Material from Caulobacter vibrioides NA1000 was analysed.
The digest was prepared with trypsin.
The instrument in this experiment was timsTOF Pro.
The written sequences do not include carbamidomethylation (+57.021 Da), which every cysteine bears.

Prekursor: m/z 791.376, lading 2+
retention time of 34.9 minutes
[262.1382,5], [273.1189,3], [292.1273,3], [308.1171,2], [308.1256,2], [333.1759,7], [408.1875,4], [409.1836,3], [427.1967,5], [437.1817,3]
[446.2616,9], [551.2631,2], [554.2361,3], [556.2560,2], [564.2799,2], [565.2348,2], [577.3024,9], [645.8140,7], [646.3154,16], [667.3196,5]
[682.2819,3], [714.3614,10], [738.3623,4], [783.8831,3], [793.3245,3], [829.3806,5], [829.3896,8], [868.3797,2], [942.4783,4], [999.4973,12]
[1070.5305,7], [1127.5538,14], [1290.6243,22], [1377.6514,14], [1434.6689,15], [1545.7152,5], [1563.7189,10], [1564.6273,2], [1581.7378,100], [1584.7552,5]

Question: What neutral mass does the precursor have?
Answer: Applying (m/z − 1.00728) × 2 yields 1580.737 Da.

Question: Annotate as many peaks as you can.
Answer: [(262.1382, "y2+"), (292.1273, "b3+"), (308.1256, "int GSY"), (333.1759, "y3+"), (437.1817, "b4-H2O+"), (446.2616, "y4+"), (564.2799, "y11++"), (565.2348, "b6-H2O+"), (577.3024, "y5+"), (645.8140, "y12++"), (714.3614, "y6+"), (829.3896, "y7+"), (868.3797, "b9+"), (942.4783, "y8+"), (999.4973, "y9+"), (1070.5305, "y10+"), (1127.5538, "y11+"), (1290.6243, "y12+"), (1377.6514, "y13+"), (1434.6689, "y14+"), (1581.7378, "precursor+")]

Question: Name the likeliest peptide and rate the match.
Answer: FGSYGAGIDHMLADK - confident, 99%

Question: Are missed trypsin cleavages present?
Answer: The peptide contains none.

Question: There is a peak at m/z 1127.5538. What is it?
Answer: The peak at m/z 1127.5538 is assigned to y11+, which represents the last 11 residues (GAGIDHMLADK), charge 1+.